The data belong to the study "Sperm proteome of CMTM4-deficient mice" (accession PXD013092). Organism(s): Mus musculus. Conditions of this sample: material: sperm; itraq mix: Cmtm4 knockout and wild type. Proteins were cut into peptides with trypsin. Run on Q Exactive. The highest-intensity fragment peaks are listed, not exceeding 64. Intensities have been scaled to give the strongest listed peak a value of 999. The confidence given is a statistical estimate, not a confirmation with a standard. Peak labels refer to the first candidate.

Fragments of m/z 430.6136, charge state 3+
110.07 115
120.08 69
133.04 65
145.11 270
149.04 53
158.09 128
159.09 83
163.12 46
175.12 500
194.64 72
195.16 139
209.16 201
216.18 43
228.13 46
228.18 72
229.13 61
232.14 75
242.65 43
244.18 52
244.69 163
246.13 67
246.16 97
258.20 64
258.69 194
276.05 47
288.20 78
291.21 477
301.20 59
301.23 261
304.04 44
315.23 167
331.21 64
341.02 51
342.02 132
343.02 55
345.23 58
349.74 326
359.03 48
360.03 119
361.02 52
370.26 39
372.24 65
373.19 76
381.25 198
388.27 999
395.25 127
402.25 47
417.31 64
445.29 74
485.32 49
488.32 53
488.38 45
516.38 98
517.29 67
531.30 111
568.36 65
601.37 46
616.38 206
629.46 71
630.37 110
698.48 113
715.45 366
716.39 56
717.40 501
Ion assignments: 133.04 Imm-C(cam); 145.11 intact tag; 194.64 y2++; 209.16 b1++; 258.69 b2++; 291.21 y1; 315.23 b3++; 370.26 y2-H2O; 388.27 y2; 395.25 b4++; 417.31 b1; 488.38 a2; 516.38 b2; 629.46 b3
Putative IDs:
- (itraq4)-K(itraq4)VIC(cam)IPK(itraq4) (near certain, 99%)
Molecular formula: C51[13C]9H108N13[15N]3O12S
Calculated mass: 1288.8266 Da
Cleavages seen: 6 of 6
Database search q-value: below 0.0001
From protein: Aldo-keto reductase family 1 member A1 (Akr1a1, Q9JII6)